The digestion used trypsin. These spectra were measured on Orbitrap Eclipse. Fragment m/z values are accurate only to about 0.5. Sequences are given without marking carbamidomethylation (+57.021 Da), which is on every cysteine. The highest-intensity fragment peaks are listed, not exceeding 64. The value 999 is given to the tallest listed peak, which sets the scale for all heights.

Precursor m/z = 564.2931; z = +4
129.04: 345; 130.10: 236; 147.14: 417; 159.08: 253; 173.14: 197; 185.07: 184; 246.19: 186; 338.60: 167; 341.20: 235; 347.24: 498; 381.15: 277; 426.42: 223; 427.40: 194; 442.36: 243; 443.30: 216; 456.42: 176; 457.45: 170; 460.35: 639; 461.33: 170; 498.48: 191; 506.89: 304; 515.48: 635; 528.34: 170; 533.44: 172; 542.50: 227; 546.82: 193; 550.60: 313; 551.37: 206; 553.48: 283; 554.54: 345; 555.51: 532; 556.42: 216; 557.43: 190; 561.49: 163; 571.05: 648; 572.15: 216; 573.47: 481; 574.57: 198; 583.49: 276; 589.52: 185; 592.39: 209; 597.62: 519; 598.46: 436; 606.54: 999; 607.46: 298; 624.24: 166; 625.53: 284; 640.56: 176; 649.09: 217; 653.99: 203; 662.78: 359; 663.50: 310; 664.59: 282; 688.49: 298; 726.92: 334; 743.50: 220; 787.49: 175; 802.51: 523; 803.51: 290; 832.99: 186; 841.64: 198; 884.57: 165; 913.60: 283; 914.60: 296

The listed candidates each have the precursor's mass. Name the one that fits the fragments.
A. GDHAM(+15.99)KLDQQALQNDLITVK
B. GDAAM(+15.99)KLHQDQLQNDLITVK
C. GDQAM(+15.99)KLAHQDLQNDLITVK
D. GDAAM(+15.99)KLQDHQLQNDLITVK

It's A: GDHAM(+15.99)KLDQQALQNDLITVK.

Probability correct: 0.99
Peak assignments: 606.54 is b11++; 571.05 is b10++; 460.35 is y4; 802.51 is y7; 347.24 is y3; 573.47 is y5; 147.14 is y1; 662.78 is b12++; 129.04 is y1-H2O; 726.92 is b13++; 506.89 is b9++; 688.49 is y6; 803.51 is y7 13C; 381.15 is b4; 442.36 is y4-H2O or b12+++; 743.50 is y13++; 653.99 is b12-H2O++; 574.57 is y5 13C; 841.64 is b15++; 173.14 is b2; 246.19 is y2; 461.33 is y4 13C; 528.34 is b5; 884.57 is b8